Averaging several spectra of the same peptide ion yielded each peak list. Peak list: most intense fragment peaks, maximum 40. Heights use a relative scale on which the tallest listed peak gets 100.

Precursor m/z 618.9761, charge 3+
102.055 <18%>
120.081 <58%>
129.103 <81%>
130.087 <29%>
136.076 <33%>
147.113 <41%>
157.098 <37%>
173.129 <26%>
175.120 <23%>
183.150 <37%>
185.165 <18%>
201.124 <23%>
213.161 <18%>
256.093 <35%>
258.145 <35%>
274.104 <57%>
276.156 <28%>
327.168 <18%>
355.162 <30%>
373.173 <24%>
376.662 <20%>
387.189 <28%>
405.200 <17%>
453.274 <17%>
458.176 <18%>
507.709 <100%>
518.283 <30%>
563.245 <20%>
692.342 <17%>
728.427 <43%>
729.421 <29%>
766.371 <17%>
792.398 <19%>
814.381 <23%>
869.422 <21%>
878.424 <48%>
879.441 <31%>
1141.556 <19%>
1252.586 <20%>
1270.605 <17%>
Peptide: VGDTVIEFDLPLLEEK + a potassium ion in place of a proton (+37.956 Da) (site open)
Reliability: firm
Protein: PTS system glucose-specific EIIA component (crr, P69783)
Location: 116-131
Assigned peaks:
ion	m/z
imm E	102.055
imm F	120.081
a2	129.103
y1-NH3	130.087
y1	147.113
b2	157.098
internal-TV-CO	173.129
internal-VI-CO	185.165
internal-TV	201.124
internal-VI	213.161
internal-GDT-H2O	256.093
y2-H2O	258.145
internal-GDT	274.104
y2	276.156
b4-H2O	355.162
b4	373.173
y3-H2O	387.189
y3	405.200
internal-PLLE	453.274
y4	518.283
y11^2	692.342
y6	728.427
y6+i	729.421
y13^2	792.398
y15-H2O^2	869.422
y15^2	878.424
y9	1141.556
y10-H2O	1252.586
y10	1270.605

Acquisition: Biological source: Escherichia coli. Fragment ions were generated by HCD.